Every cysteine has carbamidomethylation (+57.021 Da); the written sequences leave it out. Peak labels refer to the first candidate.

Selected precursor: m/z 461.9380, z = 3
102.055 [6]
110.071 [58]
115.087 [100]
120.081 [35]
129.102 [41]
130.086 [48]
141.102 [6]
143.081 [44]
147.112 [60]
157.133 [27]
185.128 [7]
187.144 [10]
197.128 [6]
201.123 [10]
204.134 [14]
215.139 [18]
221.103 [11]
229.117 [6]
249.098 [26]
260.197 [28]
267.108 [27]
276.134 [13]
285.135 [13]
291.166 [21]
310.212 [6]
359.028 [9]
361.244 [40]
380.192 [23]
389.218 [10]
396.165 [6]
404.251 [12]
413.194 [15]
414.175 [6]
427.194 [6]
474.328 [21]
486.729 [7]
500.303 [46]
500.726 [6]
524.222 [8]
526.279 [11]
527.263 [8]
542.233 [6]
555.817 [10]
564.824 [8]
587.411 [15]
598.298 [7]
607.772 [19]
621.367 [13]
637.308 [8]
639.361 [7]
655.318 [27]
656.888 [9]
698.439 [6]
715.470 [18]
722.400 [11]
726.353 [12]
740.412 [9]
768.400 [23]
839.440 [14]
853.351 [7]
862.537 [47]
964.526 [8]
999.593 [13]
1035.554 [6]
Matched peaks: y1 at 147.112, y2 at 260.197, y3 at 361.244, y4 at 474.328, y5 at 587.411, y6 at 715.470, y7 at 862.537, y8 at 999.593, y8^2 at 500.303, y9^2 at 564.824, y10^2 at 621.367, y11^2 at 656.888, b2 at 143.081, y1-18 at 129.102, y1-17 at 130.086, y6-17 at 698.439, y9-18^2 at 555.817, a2 at 115.087, internal AI-28 at 157.133, internal AI at 185.128, internal IT-28 at 187.144, internal IT-18 at 197.128, internal IT at 215.139, internal EH-18 at 249.098, internal EH at 267.108, internal FQ at 276.134, internal HF at 285.135, internal IEH at 380.192, internal FQI at 389.218, internal EHF-18 at 396.165, internal HFQ at 413.194, internal EHF at 414.175, internal HFQI at 526.279, internal IEHF at 527.263, internal EHFQ at 542.233, E immonium at 102.055, H immonium at 110.071, F immonium at 120.081
Candidate: AAIEHFQIITLK (firm)
Mass error: -0.0 ppm | Bonds covered: 11 of 11 | Measured neutral mass: 1382.792 Da

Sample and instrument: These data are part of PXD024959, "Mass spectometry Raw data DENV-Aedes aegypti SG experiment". Species listed for the study: Aedes aegypti and Dengue virus. Peptides were generated by digestion with trypsin.